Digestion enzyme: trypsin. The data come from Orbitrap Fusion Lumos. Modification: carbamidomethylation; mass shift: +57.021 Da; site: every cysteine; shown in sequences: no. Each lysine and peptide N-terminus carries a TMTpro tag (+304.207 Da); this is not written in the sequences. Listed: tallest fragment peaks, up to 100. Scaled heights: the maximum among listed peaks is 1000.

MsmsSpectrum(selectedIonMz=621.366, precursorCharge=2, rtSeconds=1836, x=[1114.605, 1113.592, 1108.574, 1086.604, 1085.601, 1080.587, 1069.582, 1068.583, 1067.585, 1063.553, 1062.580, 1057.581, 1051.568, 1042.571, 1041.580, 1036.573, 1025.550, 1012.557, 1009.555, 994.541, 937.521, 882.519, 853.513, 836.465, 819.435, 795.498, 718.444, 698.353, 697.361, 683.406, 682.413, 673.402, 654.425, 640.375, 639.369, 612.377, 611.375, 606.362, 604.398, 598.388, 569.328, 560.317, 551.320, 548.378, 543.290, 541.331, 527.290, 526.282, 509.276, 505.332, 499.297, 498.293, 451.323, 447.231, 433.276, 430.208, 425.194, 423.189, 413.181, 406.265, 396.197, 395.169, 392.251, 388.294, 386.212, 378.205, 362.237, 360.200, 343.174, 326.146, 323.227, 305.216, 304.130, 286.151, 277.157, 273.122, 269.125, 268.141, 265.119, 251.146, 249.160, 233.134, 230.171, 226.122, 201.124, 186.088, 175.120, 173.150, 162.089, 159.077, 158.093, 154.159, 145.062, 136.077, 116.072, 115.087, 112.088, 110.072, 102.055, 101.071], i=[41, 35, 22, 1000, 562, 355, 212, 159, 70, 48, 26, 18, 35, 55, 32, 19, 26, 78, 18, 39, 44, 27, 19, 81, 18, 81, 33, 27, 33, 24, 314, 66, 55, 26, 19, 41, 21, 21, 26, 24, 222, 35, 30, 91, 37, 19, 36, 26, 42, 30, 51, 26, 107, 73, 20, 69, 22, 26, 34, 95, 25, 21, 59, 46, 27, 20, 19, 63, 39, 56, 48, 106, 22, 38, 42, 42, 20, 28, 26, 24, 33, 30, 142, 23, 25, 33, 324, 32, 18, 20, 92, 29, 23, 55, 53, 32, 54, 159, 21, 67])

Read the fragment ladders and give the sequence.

A neutral mass of 1240.717 Da follows from the precursor at m/z 621.366 with charge 2+.

y-ion ladder, read starting at the C-terminus, from H2O plus a proton (19.018):
y1 175.120: +156.102 = R
y3 360.200: +185.080 = a mass that would fit A + N, or G + Q
y4 447.231: +87.031 = S
y5 560.317: +113.086 = L/I
y6 673.402: +113.085 = L/I
y7 836.465: +163.063 = Y
Gap between the last y ion and the whole peptide (MH+): 405.26 = T with the terminal +304.21

b series (read from the N-terminus; start 1.007, a proton):
b1 406.265: +405.258 = T with the terminal +304.21
b2 569.328: +163.063 = Y
b3 682.413: +113.085 = L/I
b4 795.498: +113.085 = L/I
b5 882.519: +87.021 = S
Mass difference, last b ion to MH+ minus H2O: 341.20 = a stretch that the mass alone does not identify

From these steps alone: TYLLS[185.080]R. Read L as L or I.

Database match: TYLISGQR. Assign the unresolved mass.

- GQ: calculated 185.080, observed 185.080
Peptide mass: 1240.710 Da (calculated).

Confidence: 0.99
Peak assignments:
101.071,immonium Q
112.088,immonium R-NH3
136.077,immonium Y
158.093,y1-NH3
175.120,y1
273.122,int(SGQ)
286.151,y2-NH3
305.216,whole tag
343.174,y3-NH3
360.200,y3
406.265,b1
430.208,y4-NH3
447.231,y4
541.331,a2
543.290,y5-NH3
551.320,b2-H2O
560.317,y5
569.328,b2
673.402,y6
682.413,b3
795.498,b4
819.435,y7-NH3
836.465,y7
882.519,b5